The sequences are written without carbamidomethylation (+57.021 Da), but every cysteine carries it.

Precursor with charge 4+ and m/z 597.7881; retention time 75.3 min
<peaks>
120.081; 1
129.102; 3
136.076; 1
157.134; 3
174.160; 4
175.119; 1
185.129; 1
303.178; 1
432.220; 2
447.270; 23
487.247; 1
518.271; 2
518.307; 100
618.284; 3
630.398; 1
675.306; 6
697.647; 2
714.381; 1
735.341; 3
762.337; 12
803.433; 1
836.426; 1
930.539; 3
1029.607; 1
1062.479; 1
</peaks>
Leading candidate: ALLNNSHYYHMAHGK(prop)DFASR
Certainty: 35%
Assigned peaks:
F immonium	120.081
Y immonium	136.076
a2+	157.134
y1+	175.119
b2+	185.129
y8++	487.247
y17+++	697.647
y18+++	735.341
y7+	836.426

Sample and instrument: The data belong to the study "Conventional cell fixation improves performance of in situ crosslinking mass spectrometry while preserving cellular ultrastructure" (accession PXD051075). Species listed for the study: Escherichia coli and Homo sapiens. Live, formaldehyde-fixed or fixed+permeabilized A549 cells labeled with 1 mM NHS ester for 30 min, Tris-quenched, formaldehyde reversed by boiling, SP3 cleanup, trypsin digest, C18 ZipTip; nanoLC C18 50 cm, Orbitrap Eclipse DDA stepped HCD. Recorded for this sample: strain: A549; material: cells; treatment: 4% formaldehyde fixation; dose: 1 mM labeling reagent; time: 30 min labeling; medium: Ham's F-12K with 10% FBS. Enzyme used for proteolysis: trypsin. Instrument: Orbitrap Eclipse, HCD.